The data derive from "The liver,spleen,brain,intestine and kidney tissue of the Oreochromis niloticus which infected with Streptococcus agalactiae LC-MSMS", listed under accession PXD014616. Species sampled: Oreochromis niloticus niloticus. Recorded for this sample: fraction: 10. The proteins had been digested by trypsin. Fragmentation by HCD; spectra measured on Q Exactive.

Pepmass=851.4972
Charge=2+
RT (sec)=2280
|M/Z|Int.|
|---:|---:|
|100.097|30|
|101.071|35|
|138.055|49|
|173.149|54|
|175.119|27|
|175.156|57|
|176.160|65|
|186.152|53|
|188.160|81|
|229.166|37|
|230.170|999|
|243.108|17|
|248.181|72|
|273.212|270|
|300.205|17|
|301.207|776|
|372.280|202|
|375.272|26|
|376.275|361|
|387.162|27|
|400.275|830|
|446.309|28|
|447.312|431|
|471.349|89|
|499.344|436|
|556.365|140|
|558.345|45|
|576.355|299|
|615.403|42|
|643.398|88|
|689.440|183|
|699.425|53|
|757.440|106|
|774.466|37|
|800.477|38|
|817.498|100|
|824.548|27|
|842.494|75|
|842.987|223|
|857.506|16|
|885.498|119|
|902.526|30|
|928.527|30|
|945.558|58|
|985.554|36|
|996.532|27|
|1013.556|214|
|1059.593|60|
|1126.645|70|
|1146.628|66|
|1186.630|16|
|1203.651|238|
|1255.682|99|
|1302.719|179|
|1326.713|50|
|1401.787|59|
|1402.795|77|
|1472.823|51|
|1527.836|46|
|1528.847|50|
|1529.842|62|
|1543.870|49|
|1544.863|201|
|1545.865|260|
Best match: [+229.1629]-AVVGSNQQIEAK[+229.1629]
Posterior probability: 0.99
Other candidates: nothing close
Error: -1.7 ppm
Share of listed intensity explained: 83%
Backbone bonds with an ion: 11 of 11
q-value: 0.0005
From protein: Septin (SEPTIN2, I3JWT8)
Organism: Oreochromis niloticus
Precursor neutral mass: 1700.980 Da
Specificity: one end was not made by the enzyme
Residues whose order the peaks leave open: none
Peak identities:
* 101.071 = imm. Q
* 230.170 = cleaved tag
* 243.108 = internal NQ
* 273.212 = a1
* 301.207 = b1
* 372.280 = a2
* 376.275 = y1
* 387.162 = internal GSNQ
* 400.275 = b2
* 447.312 = y2
* 471.349 = a3
* 499.344 = b3
* 556.365 = b4
* 558.345 = y3-H2O
* 576.355 = y3
* 615.403 = a5
* 643.398 = b5
* 689.440 = y4
* 757.440 = b6
* 800.477 = y5-NH3
* 817.498 = y5
* 842.494 = parent-H2O²⁺
* 842.987 = parent-NH3²⁺
* 857.506 = a7
* 885.498 = b7
* 928.527 = y6-NH3
* 945.558 = y6
* 996.532 = b8-NH3
* 1013.556 = b8
* 1059.593 = y7
* 1126.645 = b9
* 1146.628 = y8
* 1186.630 = y9-NH3
* 1203.651 = y9
* 1255.682 = b10
* 1302.719 = y10
* 1326.713 = b11
* 1401.787 = y11
* 1402.795 = y11 iso1